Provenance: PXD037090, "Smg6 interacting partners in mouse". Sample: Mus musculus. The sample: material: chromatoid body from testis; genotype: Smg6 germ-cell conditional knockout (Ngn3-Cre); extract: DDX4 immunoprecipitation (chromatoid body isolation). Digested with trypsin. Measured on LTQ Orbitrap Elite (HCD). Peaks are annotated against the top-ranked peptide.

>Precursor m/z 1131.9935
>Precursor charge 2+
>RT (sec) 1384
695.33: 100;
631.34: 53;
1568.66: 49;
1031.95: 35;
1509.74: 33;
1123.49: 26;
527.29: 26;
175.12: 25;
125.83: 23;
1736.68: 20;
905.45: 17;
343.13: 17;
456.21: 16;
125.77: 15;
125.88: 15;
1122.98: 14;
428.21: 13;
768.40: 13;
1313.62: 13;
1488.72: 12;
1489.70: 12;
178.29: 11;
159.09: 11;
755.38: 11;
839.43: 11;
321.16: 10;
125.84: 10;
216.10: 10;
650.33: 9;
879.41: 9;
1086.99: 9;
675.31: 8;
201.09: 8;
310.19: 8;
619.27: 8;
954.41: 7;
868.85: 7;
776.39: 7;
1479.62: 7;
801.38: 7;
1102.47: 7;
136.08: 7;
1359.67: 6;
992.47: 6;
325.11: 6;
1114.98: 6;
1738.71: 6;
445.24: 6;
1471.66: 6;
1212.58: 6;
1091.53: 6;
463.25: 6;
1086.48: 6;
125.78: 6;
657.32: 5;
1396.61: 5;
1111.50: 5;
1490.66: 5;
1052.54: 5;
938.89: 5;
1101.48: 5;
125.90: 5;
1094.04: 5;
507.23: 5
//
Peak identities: 175.12 (y1 +R), 695.33 (y5), 954.41 (y8 +SGD), 1101.48 (y9 +F), 1479.62 (y12 +C(+57.02)AF), 1736.68 (y14 +PC(+57.02)), 868.85 (y14^2), 1031.95 (y17^2 +IGR), 201.09 (b2 +AE), 527.29 (b5 +IGR), 1396.61 (b12), 1568.66 (b14 +GD), 321.16 (y2-NH3), 507.23 (y3-NH3), 1122.98 (prec-H2O^2), 1123.49 (prec-NH3^2), 136.08 (imm Y), 159.09 (imm W), 1102.47 (y9 iso1)
Suggested sequence: AEIGRPC(+57.02)C(+57.02)AFFSGDGNWYR
Confidence: high
Next best: n/a
Mods: carbamidomethylation on C7 and carbamidomethylation on C8; Chemical formula: C99H139N29O29S2; Calculated mass: 2261.9735 Da; Mass error: -0.5 ppm; Bonds covered: 8 of 18; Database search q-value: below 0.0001; Protein's organism: Mus musculus; Residues whose order the peaks leave open: A1-E2, I3-R5, P6-C7, C8-F10, G13-D14, G15-Y18
Probably co-isolated: QSSGLYSLSSVVSVTSSSQPVTC(+57.02)NVAHPATNTK, charge 3, m/z 1131.89; its peaks: 216.10 (b2), 631.34 (y6), 768.40 (y7), 839.43 (y8), 1212.58 (y11), 1313.62 (y12), 1509.74 (y14)